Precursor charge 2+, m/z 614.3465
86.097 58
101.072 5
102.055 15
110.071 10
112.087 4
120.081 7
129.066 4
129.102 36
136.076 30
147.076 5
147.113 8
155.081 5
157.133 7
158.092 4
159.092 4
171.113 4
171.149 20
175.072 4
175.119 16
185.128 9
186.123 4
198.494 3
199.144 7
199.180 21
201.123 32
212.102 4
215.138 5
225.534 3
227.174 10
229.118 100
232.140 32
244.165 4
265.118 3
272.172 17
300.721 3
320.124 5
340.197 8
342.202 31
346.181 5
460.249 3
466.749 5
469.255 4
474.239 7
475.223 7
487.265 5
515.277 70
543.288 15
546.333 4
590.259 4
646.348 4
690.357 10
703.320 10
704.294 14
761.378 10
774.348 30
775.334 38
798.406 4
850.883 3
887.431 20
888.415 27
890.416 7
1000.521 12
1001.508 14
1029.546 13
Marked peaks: y1 175.119; y2 232.140; y5 543.288; y6 690.357; y9^2 466.749; y10 1029.546; y10^2 515.277; b2 199.144; y1-NH3 158.092; a2 171.149; PGG internal 212.102; PGGK internal 340.197; PGGKF internal 487.265; immonium R-NH3 112.087; immonium F 120.081
Assignment: VVPGGKFPVDGR
Assignment confidence: 98%
Runners-up: none found
PTMs: none | Chemical formula: C56H90N16O15 | Precursor error: +1.1 ppm | Bond coverage: 6 of 11 | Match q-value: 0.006 | Taxon: Homo sapiens | Precursor neutral mass: 1226.678 Da | Order not fixed by the main ion series: G4-K6, P8-D10

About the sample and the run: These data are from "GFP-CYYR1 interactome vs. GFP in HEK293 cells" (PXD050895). The sample was obtained from Homo sapiens. Experimental condition: strain: HEK293; material: cell lysate; extract: GFP-Trap affinity pull-down. The proteins underwent trypsin digestion. Fragmentation by HCD; spectra measured on Q Exactive HF-X.